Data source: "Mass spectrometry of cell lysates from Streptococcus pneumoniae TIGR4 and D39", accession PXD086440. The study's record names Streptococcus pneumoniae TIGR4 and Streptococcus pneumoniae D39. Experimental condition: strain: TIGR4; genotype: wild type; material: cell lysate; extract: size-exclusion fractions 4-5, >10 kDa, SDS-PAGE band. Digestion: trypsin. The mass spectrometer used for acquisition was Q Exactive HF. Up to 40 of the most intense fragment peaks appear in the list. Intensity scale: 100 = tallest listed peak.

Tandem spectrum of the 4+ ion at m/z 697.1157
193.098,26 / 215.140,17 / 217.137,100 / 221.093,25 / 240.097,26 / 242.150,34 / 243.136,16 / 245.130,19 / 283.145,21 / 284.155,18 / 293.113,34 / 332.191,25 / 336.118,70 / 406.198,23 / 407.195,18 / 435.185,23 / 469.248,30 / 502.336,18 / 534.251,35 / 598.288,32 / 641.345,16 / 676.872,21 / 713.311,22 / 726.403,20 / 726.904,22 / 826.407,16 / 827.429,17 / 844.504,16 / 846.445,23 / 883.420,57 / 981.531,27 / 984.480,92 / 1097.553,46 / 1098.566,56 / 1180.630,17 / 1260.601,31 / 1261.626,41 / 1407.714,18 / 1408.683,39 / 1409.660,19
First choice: LQYEISTLEQEVATAQHQVDNLKK
Probability: 0.90
Calculated monoisotopic mass: 2784.4294 Da
Precursor mass error: +1.5 ppm
Share of listed intensity explained: 20%
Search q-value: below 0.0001
Protein: Pneumococcal surface protein A (pspA, A0A0H2UMZ8)
Residues: 210-233
Species: Streptococcus pneumoniae
Measured neutral mass: 2784.434 Da
Peak assignments:
mz,ion
502.336,y4
844.504,y7
981.531,y8
1180.630,y10
641.345,y11++
676.872,y12++
726.403,y13++
242.150,b2
534.251,b4
846.445,y15-NH3++
726.904,y13++ isotope
Probably co-isolated: LMGYDVFYLTGLDEHGQK/3 at m/z 696.00, with b2 245.130, y3 332.191, y4 469.248, y7 826.407, y9 984.480, y10 1097.553, b11 1260.601